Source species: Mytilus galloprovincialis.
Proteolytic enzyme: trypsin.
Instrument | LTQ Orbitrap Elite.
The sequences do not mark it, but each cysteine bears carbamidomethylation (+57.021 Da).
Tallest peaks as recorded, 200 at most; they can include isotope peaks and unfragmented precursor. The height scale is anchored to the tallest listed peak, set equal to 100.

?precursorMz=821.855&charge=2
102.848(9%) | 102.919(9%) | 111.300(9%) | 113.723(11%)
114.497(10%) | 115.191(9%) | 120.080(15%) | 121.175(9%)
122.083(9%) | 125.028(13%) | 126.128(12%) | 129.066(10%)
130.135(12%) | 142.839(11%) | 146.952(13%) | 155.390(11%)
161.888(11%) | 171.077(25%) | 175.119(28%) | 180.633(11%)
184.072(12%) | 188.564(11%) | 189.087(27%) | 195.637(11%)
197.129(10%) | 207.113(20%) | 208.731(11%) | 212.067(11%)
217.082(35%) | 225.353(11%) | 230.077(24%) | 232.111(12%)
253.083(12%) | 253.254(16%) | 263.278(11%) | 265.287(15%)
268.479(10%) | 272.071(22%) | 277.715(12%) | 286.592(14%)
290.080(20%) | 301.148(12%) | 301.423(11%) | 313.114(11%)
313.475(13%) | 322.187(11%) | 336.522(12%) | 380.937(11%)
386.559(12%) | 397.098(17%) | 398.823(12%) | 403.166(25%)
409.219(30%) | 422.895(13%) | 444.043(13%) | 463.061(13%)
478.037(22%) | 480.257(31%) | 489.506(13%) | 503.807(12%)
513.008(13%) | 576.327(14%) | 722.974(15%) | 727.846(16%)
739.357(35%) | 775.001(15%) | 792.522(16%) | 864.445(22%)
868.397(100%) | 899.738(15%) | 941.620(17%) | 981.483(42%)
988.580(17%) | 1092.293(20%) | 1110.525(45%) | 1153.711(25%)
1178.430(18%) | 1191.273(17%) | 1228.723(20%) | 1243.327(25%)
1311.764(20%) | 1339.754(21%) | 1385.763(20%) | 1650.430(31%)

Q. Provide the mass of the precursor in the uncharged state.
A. The expression (m/z − 1.00728) × 2 evaluates to 1641.695 Da.

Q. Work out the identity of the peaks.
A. 175.119 = y1; 322.187 = y2; 409.219 = y3; 480.257 = y4; 739.357 = y6; 868.397 = y7; 981.483 = y8; 1110.525 = y9; 217.082 = b2; 313.114 = b3-H2O; 189.087 = a2; 403.166 = int. IEC; 120.080 = Imm-F

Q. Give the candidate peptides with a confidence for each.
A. TDNDSEIECVASFR, near certain, 99%

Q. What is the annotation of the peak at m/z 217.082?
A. Ion: b2. m/z: 217.082. Corresponds to the first 2 residues (TD), charge 1+.

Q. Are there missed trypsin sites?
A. None were missed.

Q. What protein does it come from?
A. Uncharacterized protein (MGAL_10B069891, A0A8B6E7E0), residues 96 to 109.